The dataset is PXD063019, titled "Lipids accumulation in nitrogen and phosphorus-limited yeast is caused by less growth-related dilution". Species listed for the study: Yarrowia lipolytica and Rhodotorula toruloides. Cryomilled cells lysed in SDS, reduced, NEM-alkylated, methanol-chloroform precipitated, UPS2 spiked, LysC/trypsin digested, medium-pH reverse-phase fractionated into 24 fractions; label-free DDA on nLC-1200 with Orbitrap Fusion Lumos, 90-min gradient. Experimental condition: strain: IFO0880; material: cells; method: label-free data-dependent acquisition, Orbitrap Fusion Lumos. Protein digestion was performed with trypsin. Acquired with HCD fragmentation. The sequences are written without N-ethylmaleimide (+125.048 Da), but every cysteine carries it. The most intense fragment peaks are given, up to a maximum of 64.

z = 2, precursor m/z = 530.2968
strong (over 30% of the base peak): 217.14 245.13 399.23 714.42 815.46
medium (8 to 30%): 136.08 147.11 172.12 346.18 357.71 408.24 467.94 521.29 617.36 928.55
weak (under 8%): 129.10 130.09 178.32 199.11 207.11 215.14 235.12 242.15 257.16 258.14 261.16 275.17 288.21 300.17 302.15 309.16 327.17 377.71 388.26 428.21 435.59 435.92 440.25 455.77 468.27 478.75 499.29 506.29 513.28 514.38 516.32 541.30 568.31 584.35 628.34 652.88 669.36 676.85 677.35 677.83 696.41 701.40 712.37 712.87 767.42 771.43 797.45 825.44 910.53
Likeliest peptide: MLTPTQIQK
Estimated probability: 0.99
Also possible: none
Theoretical neutral mass: 1058.5794 Da
Matched intensity: 79%
Cleavages seen: 8 of 8
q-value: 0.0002
Measured neutral mass: 1058.579 Da
Specificity: one end was not made by the enzyme
Annotation: 129.10 -> y1-18 | 130.09 -> y1-17 | 147.11 -> y1 | 199.11 -> int. TP | 215.14 -> int. LT | 217.14 -> a2 | 242.15 -> int. QI | 245.13 -> b2 | 257.16 -> y2-18 | 258.14 -> y2-17 | 275.17 -> y2 | 309.16 -> int. PTQ-18 | 327.17 -> int. PTQ | 346.18 -> b3 | 357.71 -> y6^2 | 388.26 -> y3 | 399.23 -> y7-18^2 | 408.24 -> y7^2 | 428.21 -> int. TPTQ | 440.25 -> int. PTQI | 455.77 -> y8-18^2 | 499.29 -> y4-17 | 516.32 -> y4 | 521.29 -> precursor-18^2 | 568.31 -> int. PTQIQ | 617.36 -> y5 | 696.41 -> y6-18 | 714.42 -> y6 | 767.42 -> b7-18 | 797.45 -> y7-18 | 815.46 -> y7 | 910.53 -> y8-18 | 928.55 -> y8